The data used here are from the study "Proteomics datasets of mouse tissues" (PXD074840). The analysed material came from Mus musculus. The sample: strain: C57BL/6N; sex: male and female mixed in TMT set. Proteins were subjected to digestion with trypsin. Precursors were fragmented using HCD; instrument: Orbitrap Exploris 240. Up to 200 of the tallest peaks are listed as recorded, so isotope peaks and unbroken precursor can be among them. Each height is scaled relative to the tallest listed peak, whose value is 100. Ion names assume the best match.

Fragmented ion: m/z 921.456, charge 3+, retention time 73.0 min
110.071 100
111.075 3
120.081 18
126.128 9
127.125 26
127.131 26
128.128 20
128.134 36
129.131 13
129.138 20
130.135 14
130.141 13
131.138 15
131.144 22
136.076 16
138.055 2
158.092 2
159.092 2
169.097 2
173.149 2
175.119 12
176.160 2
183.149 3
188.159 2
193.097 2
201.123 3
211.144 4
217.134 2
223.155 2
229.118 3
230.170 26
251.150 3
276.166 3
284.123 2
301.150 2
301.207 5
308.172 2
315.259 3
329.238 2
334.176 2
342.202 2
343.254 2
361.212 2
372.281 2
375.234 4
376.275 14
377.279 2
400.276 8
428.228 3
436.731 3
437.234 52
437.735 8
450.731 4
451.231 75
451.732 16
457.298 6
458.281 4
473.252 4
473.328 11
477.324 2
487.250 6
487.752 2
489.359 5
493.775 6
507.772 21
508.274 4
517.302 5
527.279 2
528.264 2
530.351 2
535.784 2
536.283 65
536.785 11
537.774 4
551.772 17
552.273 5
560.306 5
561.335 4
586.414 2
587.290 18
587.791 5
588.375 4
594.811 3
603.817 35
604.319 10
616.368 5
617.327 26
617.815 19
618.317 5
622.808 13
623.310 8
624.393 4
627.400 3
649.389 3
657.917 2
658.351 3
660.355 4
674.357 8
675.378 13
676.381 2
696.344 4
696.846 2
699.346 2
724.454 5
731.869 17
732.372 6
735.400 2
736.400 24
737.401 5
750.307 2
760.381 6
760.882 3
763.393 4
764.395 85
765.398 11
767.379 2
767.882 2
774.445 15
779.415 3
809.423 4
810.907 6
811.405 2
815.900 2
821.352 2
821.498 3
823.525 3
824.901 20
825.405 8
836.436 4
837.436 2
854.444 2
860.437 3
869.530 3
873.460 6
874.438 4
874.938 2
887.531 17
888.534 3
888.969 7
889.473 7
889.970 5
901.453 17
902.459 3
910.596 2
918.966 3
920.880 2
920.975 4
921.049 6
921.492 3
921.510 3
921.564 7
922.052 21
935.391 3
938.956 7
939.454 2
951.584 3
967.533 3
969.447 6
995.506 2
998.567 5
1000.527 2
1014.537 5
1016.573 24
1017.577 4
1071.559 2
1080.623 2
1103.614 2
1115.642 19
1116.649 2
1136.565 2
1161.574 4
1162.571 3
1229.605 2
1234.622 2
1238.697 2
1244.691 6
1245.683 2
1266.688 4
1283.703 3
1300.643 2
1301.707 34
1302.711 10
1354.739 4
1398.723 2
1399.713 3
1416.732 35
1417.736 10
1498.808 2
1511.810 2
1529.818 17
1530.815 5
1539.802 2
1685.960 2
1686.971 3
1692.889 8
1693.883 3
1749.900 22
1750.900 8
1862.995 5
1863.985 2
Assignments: 376.275 (y1 +K(+229.16)), 649.389 (y3 +LC(+57.02)), 809.423 (y4 +C(+57.02)), 969.447 (y5 +C(+57.02)), 1229.605 (y7 +FL), 1300.643 (y8 +A), 343.254 (b1 +(+229.16)-I), 458.281 (b2 +D), 779.415 (b5 +YGT), 836.436 (b6 +G), 487.250 (b7++ +H), 551.772 (b8++ +E), 587.290 (b9++ +A), 622.808 (b10++ +A), 696.344 (b11++ +F), 767.379 (b13++ +AA), 660.355 (b4-H2O), 315.259 (a1), 110.071 (imm H), 120.081 (imm F), 136.076 (imm Y), 230.170 (cleaved tag), 126.128 (reporter), 127.125 (reporter), 127.131 (reporter), 128.128 (reporter), 128.134 (reporter), 129.131 (reporter), 129.138 (reporter), 130.135 (reporter), 130.141 (reporter), 131.138 (reporter), 131.144 (reporter), 111.075 (imm H iso1), 377.279 (y1 iso1), 487.752 (b7++ iso1), 552.273 (b8++ iso1), 587.791 (b9++ iso1), 623.310 (b10++ iso1), 696.846 (b11++ iso1), 767.882 (b13++ iso1), 837.436 (b6 iso1)
First choice: (+229.16)-IDYGTGHEAAFAAFLC(+57.02)C(+57.02)LC(+57.02)K(+229.16)
P(correct): 0.98
Modifications: a TMT 6/10/11-plex tag on the N-terminus, carbamidomethylation on C16, carbamidomethylation on C17, carbamidomethylation on C19 and a TMT 6/10/11-plex tag on K20 | Share of listed intensity explained: 30% | Backbone bonds with an ion: 15 of 19 | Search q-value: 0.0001 | Stretches of unproven order: Y3-T5, F14-L15, L18-C19
Probable co-eluting peptide: (+229.16)-AVC(+57.02)GFHLGYLDGEVELVNSVVTR, 3+, precursor 921.81. Ions: 175.119 (y1), 276.166 (y2), 375.234 (y3), 400.276 (b2), 560.306 (b3), 561.335 (y5), 617.327 (b4), 675.378 (y6), 764.395 (b5), 774.445 (y7), 887.531 (y8), 901.453 (b6), 1014.537 (b7), 1016.573 (y9), 1071.559 (b8), 1115.642 (y10), 1234.622 (b9), 1244.691 (y11), 1301.707 (y12), 1416.732 (y13), 1529.818 (y14), 1692.889 (y15), 1749.900 (y16), 1862.995 (y17)